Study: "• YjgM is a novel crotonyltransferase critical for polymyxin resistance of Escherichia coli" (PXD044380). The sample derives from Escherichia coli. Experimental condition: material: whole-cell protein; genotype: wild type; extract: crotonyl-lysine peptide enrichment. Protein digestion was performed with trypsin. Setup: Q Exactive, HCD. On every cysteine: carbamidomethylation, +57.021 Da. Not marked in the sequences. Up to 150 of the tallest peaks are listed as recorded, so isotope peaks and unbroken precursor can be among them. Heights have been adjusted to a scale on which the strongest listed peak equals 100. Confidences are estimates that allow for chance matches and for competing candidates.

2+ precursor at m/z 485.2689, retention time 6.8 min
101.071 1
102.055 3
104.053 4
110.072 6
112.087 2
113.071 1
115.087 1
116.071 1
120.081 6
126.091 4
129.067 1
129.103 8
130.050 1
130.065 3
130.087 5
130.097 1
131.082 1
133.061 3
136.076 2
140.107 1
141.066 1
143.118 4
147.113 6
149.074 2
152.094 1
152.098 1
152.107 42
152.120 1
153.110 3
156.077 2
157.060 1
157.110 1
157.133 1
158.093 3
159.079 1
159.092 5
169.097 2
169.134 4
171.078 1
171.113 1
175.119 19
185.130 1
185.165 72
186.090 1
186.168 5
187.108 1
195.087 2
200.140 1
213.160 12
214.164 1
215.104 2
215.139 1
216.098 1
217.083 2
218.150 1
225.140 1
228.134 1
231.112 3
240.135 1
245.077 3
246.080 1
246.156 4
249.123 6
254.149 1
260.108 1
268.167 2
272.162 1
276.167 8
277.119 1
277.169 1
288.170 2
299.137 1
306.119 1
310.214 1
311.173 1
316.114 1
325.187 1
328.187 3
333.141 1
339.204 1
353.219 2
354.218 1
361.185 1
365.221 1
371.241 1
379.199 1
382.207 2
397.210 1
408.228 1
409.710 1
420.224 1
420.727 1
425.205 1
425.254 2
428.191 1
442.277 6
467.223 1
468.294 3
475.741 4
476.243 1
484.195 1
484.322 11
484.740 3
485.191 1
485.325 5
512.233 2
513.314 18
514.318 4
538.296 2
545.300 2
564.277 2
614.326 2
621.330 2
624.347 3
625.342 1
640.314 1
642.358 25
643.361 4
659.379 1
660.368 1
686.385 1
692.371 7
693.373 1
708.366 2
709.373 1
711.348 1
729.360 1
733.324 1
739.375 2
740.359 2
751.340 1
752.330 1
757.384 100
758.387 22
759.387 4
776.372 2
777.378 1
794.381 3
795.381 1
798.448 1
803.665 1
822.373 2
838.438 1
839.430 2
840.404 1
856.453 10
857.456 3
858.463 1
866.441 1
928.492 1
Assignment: LVDEAK[Crotonyl]AR, probability 0.90
Mods: crotonylation on K6 | Elemental formula: C42H72N12O14 | Calculated mass: 968.5291 Da | Matched intensity: 59% | Source protein: Pantothenate synthetase (panC, Q8X930) | Protein's organism: Escherichia coli | Residues whose order the peaks leave open: none
Assigned peaks: 175.119 y(1), 246.156 y(2), 442.277 y(3), 513.314 y(4), 642.358 y(5), 757.384 y(6), 379.199 y(6) 2+, 856.453 y(7), 213.160 b(2), 328.187 b(3), 157.110 y(1)-H2O, 158.093 y(1)-NH3, 425.254 y(3)-NH3, 624.347 y(5)-H2O, 739.375 y(6)-H2O, 740.359 y(6)-NH3, 838.438 y(7)-H2O, 839.430 y(7)-NH3, 185.165 a(2), 187.108 int. VD-CO, 215.104 int. VD, 217.083 int. DE-CO, 245.077 int. DE, 268.167 int. AK[Crotonyl], 316.114 int. DEA, 339.204 int. AK[Crotonyl]A, 397.210 int. EAK[Crotonyl], 512.233 int. DEAK[Crotonyl], 102.055 Imm-E, 112.087 Imm-R-NH3, 186.168 a(2) 13C, 214.164 b(2) 13C, 246.080 int. DE 13C, 514.318 y(4) 13C, 643.361 y(5) 13C, 758.387 y(6) 13C, 759.387 y(6) 13C2, 857.456 y(7) 13C, 858.463 y(7) 13C2